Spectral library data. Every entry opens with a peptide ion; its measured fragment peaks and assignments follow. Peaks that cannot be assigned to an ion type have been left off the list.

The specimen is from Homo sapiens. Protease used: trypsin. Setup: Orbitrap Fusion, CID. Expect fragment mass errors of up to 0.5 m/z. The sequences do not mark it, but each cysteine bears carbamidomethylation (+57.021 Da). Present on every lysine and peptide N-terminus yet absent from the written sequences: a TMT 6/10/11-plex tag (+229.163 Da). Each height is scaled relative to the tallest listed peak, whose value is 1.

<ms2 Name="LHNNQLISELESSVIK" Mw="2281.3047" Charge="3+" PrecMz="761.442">
<mz>376.30 489.35 490.28 588.47 675.55 696.69 788.08 795.72 804.48 839.08 847.89 888.76 897.69 954.29</mz>
<y>0.174 0.430 0.140 0.095 0.045 0.131 0.053 0.087 0.091 0.135 0.103 1.000 0.425 0.419</y>
<label>"y(1)" "y(2)" "y(2) isotope" "y(3)" "y(4)" "b(10)^2" "y(12)^2" "b(12)-18^2" "b(12)^2" "b(13)-18^2" "b(13)^2" "b(14)-18^2" "b(14)^2" "b(15)^2"</label>
</ms2>
Conf.: secure, 99%

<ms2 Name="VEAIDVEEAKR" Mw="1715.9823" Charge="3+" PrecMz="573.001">
<mz>366.83 431.60 440.31 458.24 480.88 501.35 529.22 557.93 614.40 630.46 694.80 757.44 758.45 772.15 985.54</mz>
<y>0.264 0.058 0.093 0.048 1.000 0.047 0.122 0.120 0.111 0.131 0.082 0.583 0.212 0.082 0.083</y>
<label>"y(4)^2" "y(5)^2" "b(2)-18" "b(2)" "y(6)^2" "a(3)" "b(3)" "b(8)^2" "a(4)" "y(9)^2" "y(10)^2" "b(5)" "b(5) isotope" "b(10)^2" "b(7)"</label>
</ms2>
Conf.: secure, 99%

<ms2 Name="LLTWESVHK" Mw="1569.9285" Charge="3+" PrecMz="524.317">
<mz>257.16 350.22 376.38 377.26 414.86 513.31 514.34 557.37 598.49 614.74 699.43 700.61 743.48 744.57 872.55 873.61 959.63 960.65 1040.58 1058.75</mz>
<y>0.427 0.224 0.560 0.122 0.084 1.000 0.242 0.105 0.247 0.074 0.162 0.075 0.125 0.076 0.128 0.064 0.149 0.079 0.089 0.113</y>
<label>"y(2)^2" "y(4)^2" "y(1)" "y(1) isotope" "y(5)^2" "y(2)" "y(2) isotope" "b(3)" "b(8)^2" "y(8)^2" "y(4)" "y(4) isotope" "b(4)" "b(4) isotope" "b(5)" "b(5) isotope" "b(6)" "b(6) isotope" "b(7)-18" "b(7)"</label>
</ms2>
Conf.: secure, 99%

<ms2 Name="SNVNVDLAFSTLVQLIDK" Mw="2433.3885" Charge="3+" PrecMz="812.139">
<mz>376.35 491.34 492.29 595.48 604.47 605.49 680.58 717.48 737.07 746.02 795.38 827.68 845.61 858.54 859.56 916.26 944.67 945.61 972.79 1030.30 1042.69 1043.60 1189.74</mz>
<y>0.166 0.253 0.090 0.130 0.233 0.083 0.091 0.125 0.515 0.104 0.398 0.052 0.126 0.061 0.062 1.000 0.162 0.056 0.680 0.087 0.070 0.049 0.067</y>
<label>"y(1)" "y(2)" "y(2) isotope" "b(9)^2" "y(3)" "y(3) isotope" "b(11)-18^2" "y(4)" "b(12)-18^2" "b(12)^2" "b(13)^2" "y(5)-18" "y(5)" "b(6)" "b(14)^2" "b(15)^2" "y(6)" "y(6) isotope" "b(16)^2" "b(17)^2" "b(8)" "b(8) isotope" "b(9)"</label>
</ms2>
Conf.: secure, 99%

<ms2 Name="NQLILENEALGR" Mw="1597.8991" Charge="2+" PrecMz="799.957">
<mz>344.22 416.32 444.33 472.35 585.39 586.24 659.37 660.24 698.50 699.48 788.38 789.55 791.22 811.47 812.54 901.47 902.48 940.64 941.63 1014.60 1015.59 1054.62 1127.68 1128.66 1183.68 1184.69 1238.73 1254.77 1255.70 1256.71 1367.79 1424.94 1425.83</mz>
<y>0.233 0.355 0.094 0.461 0.776 0.145 0.488 0.223 1.000 0.248 0.330 0.127 0.771 0.341 0.094 0.663 0.340 0.561 0.201 0.593 0.212 0.126 0.396 0.169 0.385 0.138 0.114 0.281 0.298 0.112 0.105 0.127 0.087</y>
<label>"b(1)" "y(4)" "a(2)" "b(2)" "b(3)" "b(3) isotope" "y(6)" "y(6) isotope" "b(4)" "b(4) isotope" "y(7)" "y(7) isotope" "p-18^2" "b(5)" "b(5) isotope" "y(8)" "y(8) isotope" "b(6)" "b(6) isotope" "y(9)" "y(9) isotope" "b(7)" "y(10)" "y(10) isotope" "b(8)" "b(8) isotope" "y(11)-17" "b(9)" "y(11)" "y(11) isotope" "b(10)" "b(11)" "b(11) isotope"</label>
</ms2>
Conf.: secure, 99%

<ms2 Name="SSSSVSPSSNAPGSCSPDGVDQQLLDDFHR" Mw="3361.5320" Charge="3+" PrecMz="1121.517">
<mz>459.27 574.31 575.29 578.19 677.35 689.33 690.35 722.04 764.45 765.43 802.41 828.13 862.34 871.66 915.56 916.60 948.48 1035.56 1043.48 1072.26 1149.64 1150.62 1154.61 1171.66 1192.68 1220.65 1221.59 1224.80 1268.74 1286.66 1287.60 1300.34 1343.94 1442.73 1443.76 1461.66 1604.65 1708.75 1920.83 1921.82</mz>
<y>0.131 0.224 0.079 0.194 0.201 0.225 0.061 0.268 0.344 0.108 0.222 0.182 0.076 0.110 0.160 0.075 0.075 0.097 0.080 1.000 0.319 0.127 0.085 0.137 0.076 0.959 0.461 0.100 0.066 0.147 0.117 0.160 0.112 0.120 0.144 0.068 0.079 0.073 0.100 0.113</y>
<label>"y(3)" "y(4)" "y(4) isotope" "b(4)" "b(5)" "y(5)" "y(5) isotope" "y(12)^2" "b(6)" "b(6) isotope" "y(6)" "y(14)^2" "y(15)-18^2" "y(15)^2" "y(7)" "y(7) isotope" "b(8)" "b(9)" "y(8)" "y(19)^2" "b(10)" "b(10) isotope" "y(9)-17" "y(9)" "a(11)" "b(11)" "b(11) isotope" "b(23)^2" "y(10)-18" "y(10)" "y(10) isotope" "y(24)^2" "y(25)^2" "y(12)" "b(14)-18 or b(27)-18^2" "b(14)" "b(15)-17" "b(16)" "b(18)" "b(18) isotope"</label>
</ms2>
Conf.: secure, 99%